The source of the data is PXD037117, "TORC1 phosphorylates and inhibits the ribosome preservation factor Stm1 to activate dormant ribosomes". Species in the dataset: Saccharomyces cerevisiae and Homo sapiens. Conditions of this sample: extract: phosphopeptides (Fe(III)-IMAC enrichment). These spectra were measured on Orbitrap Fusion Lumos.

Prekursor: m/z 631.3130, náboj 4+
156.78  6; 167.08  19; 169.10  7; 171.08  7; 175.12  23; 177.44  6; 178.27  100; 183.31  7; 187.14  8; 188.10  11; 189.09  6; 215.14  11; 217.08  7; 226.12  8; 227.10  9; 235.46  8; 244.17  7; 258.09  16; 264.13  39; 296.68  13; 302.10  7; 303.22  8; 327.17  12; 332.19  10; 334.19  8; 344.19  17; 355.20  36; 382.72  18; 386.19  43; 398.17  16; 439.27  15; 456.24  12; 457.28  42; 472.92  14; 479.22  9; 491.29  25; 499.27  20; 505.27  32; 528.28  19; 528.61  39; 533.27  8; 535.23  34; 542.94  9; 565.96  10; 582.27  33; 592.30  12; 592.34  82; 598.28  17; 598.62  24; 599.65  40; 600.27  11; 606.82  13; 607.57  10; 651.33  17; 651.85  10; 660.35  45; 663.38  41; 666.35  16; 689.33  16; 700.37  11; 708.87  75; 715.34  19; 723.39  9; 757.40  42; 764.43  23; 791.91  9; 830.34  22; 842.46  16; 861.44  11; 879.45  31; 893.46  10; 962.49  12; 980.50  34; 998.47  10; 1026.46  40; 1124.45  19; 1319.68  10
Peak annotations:
m/z 175.12: y1
m/z 303.22: y2
m/z 491.29: y4
m/z 592.34: y5
m/z 296.68: y5^2+
m/z 663.38: y6
m/z 332.19: y6^2+
m/z 764.43: y7
m/z 382.72: y7^2+
m/z 879.45: y8
m/z 980.50: y9
m/z 1319.68: y12
m/z 660.35: y12^2+
m/z 708.87: y13^2+
m/z 472.92: y13^3+
m/z 757.40: y14^2+
m/z 505.27: y14^3+
m/z 689.33: y18^3+
m/z 344.19: b3
m/z 457.28: b4
m/z 842.46: b7
m/z 715.34: b12^2+
m/z 861.44: y8-H2O
m/z 962.49: y9-H2O
m/z 651.33: y12-H2O^2+
m/z 700.37: y13-NH3^2+
m/z 791.91: y15-H3PO4^2+
m/z 327.17: b3-NH3
m/z 439.27: b4-H2O
m/z 456.24: b8-H3PO4^2+
m/z 666.35: b12-H3PO4^2+
m/z 188.10: a2
m/z 606.82: parent-H3PO4^4+
m/z 171.08: internal TS-H2O
m/z 187.14: internal LT-CO
m/z 189.09: internal TS
m/z 215.14: internal LT
m/z 217.08: internal TD
m/z 227.10: internal PE
m/z 258.09: internal PC[+57.0215]
m/z 386.19: internal PC[+57.0215]K
m/z 499.27: internal KIPC[+57.0215]
Top hit: NTKIPC[+57.0215]KS[+79.9663]PPPELTDTATSTKR (almost certain)
Molecular formula: C103H177N30O39PS | Calculated mass: 2521.2248 Da | Observed mass: 2521.223 Da